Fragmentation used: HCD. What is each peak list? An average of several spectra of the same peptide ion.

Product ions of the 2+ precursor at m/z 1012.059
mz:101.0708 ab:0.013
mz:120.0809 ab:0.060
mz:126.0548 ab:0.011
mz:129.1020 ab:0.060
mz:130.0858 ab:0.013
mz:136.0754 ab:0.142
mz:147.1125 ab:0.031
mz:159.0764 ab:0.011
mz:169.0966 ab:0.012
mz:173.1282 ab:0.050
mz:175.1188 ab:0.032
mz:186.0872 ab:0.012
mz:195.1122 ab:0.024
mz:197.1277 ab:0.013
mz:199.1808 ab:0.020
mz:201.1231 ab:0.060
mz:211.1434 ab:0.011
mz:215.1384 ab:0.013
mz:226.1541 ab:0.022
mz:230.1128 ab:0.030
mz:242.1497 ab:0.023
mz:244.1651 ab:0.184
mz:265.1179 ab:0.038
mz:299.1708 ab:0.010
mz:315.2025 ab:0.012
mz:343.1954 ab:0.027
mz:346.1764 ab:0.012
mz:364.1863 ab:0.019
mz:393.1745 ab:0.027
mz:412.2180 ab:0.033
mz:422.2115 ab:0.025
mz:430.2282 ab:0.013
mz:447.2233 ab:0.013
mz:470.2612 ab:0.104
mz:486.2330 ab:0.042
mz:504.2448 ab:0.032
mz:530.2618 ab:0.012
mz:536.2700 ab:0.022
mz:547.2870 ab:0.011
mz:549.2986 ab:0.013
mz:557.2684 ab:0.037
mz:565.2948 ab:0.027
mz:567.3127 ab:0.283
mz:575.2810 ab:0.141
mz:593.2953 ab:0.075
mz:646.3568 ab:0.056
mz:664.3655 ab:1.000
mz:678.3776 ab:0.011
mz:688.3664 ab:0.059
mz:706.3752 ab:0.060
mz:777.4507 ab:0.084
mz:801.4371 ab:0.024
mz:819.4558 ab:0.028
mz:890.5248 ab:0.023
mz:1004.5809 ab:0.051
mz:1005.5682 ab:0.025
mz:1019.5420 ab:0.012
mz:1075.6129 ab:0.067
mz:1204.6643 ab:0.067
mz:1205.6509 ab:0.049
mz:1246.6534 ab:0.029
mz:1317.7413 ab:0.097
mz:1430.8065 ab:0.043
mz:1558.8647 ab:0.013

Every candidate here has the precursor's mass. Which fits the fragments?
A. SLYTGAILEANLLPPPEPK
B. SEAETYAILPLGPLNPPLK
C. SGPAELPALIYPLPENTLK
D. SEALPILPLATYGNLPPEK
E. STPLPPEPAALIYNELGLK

Choose A, SLYTGAILEANLLPPPEPK. How many b and y ions match? 20 for A, 1 for B, 1 for C, 3 for D and 5 for E.

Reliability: 0.99
Annotated peaks: 129.1020: y1-H2O; 130.0858: y1-NH3; 136.0754: imm(Y); 147.1125: y1; 159.0764: int(TG); 173.1282: a2; 186.0872: int(AN); 195.1122: int(PP); 201.1231: b2; 211.1434: int(LP); 226.1541: y2-H2O; 230.1128: int(TGA); 242.1497: int(GAI); 244.1651: y2; 265.1179: int(YT); 299.1708: int(ANL); 343.1954: int(TGAI); 346.1764: b3-H2O; 364.1863: b3; 393.1745: int(YTGA); 447.2233: b4-H2O; 470.2612: y4; 504.2448: b5-H2O; 549.2986: y5-H2O; 565.2948: a6; 567.3127: y5; 575.2810: b6-H2O; 593.2953: b6; 646.3568: y6-H2O; 664.3655: y6; 678.3776: a7; 688.3664: b7-H2O; 706.3752: b7; 777.4507: y7; 819.4558: b8; 890.5248: y8; 1004.5809: y9; 1005.5682: y9 isotope; 1019.5420: b10; 1075.6129: y10; 1204.6643: y11; 1205.6509: y11 isotope; 1246.6534: b12; 1317.7413: y12; 1430.8065: y13; 1558.8647: y15